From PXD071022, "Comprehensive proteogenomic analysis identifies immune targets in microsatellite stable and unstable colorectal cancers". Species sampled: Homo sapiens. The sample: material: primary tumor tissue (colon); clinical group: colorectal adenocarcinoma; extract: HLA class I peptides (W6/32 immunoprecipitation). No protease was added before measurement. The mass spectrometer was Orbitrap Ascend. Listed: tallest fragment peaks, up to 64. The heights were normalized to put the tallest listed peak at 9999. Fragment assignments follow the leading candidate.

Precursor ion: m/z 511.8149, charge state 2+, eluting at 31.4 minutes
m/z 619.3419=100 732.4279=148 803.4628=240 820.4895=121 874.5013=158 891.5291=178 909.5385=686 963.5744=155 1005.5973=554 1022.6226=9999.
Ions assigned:
mz,ion
619.3419,b5-17
732.4279,b6-17
803.4628,b7-17
820.4895,b7
874.5013,b8-17
891.5291,b8
1022.6226,precursor
Ranking: {"RVRSHLAAL": "90%"}
Formula: C44H79N17O11 | Theoretical neutral mass: 1021.6145 Da | Mass error: +0.7 ppm | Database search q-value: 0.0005 | Organism: Homo sapiens | Observed mass: 1021.615 Da | Residues whose order the peaks leave open: R1-A7